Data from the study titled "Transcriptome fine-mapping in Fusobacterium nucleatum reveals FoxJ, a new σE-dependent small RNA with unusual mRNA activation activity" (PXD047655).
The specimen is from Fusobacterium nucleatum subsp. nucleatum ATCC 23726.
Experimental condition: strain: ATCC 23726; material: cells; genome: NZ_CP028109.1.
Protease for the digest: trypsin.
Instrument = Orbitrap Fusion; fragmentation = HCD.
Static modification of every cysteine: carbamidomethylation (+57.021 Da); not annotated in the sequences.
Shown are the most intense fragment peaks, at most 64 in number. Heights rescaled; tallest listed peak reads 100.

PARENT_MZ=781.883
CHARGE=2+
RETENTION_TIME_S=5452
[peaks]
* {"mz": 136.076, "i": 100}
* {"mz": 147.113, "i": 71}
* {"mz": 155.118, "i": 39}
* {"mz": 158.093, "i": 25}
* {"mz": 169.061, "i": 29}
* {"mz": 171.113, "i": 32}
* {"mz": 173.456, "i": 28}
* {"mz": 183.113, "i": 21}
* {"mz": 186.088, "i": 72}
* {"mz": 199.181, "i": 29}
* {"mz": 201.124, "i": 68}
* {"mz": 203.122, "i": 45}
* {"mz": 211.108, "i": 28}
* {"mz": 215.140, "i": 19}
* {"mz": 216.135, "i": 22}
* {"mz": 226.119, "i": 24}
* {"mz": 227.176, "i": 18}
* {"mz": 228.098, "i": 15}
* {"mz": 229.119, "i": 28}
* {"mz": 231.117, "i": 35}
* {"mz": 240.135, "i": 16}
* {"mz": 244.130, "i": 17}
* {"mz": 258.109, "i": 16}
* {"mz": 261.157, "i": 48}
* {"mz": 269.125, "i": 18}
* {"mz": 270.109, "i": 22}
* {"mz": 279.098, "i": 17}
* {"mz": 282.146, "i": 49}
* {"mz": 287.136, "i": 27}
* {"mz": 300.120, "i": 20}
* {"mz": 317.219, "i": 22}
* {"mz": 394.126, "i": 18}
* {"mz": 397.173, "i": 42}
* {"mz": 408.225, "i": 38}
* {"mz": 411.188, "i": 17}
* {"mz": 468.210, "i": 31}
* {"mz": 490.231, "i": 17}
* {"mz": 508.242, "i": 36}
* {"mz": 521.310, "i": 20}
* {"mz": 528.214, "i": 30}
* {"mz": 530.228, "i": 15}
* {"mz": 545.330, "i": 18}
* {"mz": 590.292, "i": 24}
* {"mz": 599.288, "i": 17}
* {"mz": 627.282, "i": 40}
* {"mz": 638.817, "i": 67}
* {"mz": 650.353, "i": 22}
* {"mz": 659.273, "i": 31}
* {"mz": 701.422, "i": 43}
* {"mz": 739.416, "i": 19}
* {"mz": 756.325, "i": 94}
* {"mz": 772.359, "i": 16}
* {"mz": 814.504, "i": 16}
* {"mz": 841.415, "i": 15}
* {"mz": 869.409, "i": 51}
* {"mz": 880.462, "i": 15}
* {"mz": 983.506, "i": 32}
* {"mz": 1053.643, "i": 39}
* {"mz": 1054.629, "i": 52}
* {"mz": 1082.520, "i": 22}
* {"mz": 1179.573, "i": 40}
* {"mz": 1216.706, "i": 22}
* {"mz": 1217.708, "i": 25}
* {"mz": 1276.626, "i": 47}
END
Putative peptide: NATPPSDMVEIFNK
Probability: 99%
Modifications: none; Molecular formula: C68H107N17O23S; Theoretical neutral mass: 1561.7446 Da; Bond coverage: 10 of 13; Protein match: Glycoprotein (HMPREF0397_0485, D5RBA0); Residues: 21-34; Species: Fusobacterium nucleatum; Residues whose order the peaks leave open: N1-A2, S6-D7, M8-V9
Labelled peaks: 186.088 b2; 147.113 y1; 638.817 y11^2; 282.146 internal PPS; 261.157 y2; 1276.626 y11; 397.173 internal PPSD; 627.282 internal PPSDMV; 1179.573 y10; 408.225 y3; 659.273 internal PSDMVE; 528.214 internal PPSDM; 169.061 b2-NH3; 287.136 b3; 158.093 a2; 590.292 y10^2; 1082.520 y9; 270.109 b3-NH3; 650.353 y5; 521.310 y4; 300.120 internal PSD; 269.125 b3-H2O; 244.130 y2-NH3; 530.228 internal PSDMV; 880.462 y7